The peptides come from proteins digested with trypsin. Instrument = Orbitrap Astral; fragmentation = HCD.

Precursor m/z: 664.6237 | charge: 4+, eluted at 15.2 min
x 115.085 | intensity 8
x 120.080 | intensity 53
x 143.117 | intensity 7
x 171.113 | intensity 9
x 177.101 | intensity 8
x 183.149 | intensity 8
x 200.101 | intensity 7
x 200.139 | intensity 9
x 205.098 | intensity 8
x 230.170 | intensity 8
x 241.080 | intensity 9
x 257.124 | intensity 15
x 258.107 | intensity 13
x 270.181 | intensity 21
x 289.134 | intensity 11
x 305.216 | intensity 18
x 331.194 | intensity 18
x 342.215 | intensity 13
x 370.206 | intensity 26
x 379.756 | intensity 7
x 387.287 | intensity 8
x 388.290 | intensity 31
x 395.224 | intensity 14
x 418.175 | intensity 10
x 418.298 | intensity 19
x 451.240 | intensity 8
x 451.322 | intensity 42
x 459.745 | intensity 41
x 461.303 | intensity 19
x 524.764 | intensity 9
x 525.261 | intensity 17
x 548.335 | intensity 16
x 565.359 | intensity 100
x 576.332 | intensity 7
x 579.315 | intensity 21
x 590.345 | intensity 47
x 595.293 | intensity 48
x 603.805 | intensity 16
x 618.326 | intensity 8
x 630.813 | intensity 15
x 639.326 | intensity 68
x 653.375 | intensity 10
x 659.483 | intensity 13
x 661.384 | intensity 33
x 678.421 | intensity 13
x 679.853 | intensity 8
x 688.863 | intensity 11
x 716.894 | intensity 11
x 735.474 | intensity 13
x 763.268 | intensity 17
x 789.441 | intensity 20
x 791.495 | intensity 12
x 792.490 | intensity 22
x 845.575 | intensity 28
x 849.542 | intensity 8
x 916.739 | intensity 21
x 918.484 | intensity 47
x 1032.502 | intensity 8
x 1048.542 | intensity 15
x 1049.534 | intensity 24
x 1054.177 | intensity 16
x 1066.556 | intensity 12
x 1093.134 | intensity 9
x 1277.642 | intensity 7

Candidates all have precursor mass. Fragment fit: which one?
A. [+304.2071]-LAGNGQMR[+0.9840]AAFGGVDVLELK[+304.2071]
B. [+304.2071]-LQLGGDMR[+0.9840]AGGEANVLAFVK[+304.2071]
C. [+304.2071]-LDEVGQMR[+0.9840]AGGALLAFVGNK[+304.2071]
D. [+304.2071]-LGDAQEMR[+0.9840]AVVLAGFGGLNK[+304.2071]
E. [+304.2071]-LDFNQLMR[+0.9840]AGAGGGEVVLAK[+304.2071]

Pick D, [+304.2071]-LGDAQEMR[+0.9840]AVVLAGFGGLNK[+304.2071]. Number of matched b and y ions: 2 for A, 2 for B, 3 for C, 14 for D and 2 for E.

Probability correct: 0.90
Explained peaks: immonium F = 120.080 | int AV-CO = 143.117 | int AV = 171.113 | int GF-CO = 177.101 | int AQ = 200.101 | int GF = 205.098 | int QE = 258.107 | int AVV = 270.181 | int MR[+0.9840] = 289.134 | intact tag = 305.216 | int EMR[+0.9840] = 418.175 | b1 = 418.298 | y1 = 451.322 | y2-NH3 = 548.335 | y2 = 565.359 | b3 = 590.345 | b8-NH3(2+) = 595.293 | b8(2+) = 603.805 | b9-NH3(2+) = 630.813 | b9(2+) = 639.326 | b4 = 661.384 | b10-H2O(2+) = 679.853 | b10(2+) = 688.863 | y4 = 735.474 | b5 = 789.441 | y5 = 792.490 | b6 = 918.484 | b7-NH3 = 1032.502 | b7 = 1049.534 | b9 = 1277.642